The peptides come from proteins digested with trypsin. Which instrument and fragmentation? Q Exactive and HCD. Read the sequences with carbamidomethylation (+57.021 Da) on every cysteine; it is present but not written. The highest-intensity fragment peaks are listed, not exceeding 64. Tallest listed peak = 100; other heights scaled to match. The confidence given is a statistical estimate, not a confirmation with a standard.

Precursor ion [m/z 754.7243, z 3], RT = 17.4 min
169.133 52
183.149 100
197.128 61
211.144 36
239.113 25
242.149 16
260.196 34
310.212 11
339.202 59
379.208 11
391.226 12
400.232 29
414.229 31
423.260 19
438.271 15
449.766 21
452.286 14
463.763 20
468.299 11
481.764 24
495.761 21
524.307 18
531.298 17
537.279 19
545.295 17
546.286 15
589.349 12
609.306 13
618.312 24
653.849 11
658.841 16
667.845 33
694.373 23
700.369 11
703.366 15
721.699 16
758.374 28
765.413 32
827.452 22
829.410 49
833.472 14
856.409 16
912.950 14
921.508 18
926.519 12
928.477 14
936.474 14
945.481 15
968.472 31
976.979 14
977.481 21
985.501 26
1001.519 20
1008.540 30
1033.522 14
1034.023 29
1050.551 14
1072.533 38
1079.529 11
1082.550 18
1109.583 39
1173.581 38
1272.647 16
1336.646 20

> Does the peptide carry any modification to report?
Yes, namely oxidation on M16.

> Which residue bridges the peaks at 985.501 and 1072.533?
The interval measures 87.032 and matches serine (S), residue mass 87.032.

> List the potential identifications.
VPIQLHTHYTSGVASM[+15.9949]TYLK (0.99)

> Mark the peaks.
183.149  internal PI-28
197.128  b2
339.202  internal PIQ
169.133  a2
829.410  y7
1109.583  y11-64
1173.581  y11
1072.533  y10
211.144  internal PI
260.196  y2
667.845  b12^2
765.413  y7-64
968.472  y9-17
1008.540  y10-64
1034.023  y18^2 iso1
758.374  y6
985.501  y9
239.113  internal HT
694.373  y6-64
977.481  y17^2 iso1
1336.646  y12
463.763  b8^2
1001.519  y18-64^2
423.260  y3
921.508  y9-64
524.307  y4
545.295  b9^2
658.841  b12-18^2
1272.647  y12-64
856.409  y15^2
242.149  internal IQ
721.699  y19^3
438.271  b4
928.477  y8
452.286  internal PIQL
976.979  y17^2
1033.522  y18^2
912.950  y16^2
926.519  b8
589.349  internal PIQLH
379.208  internal QLH
310.212  b3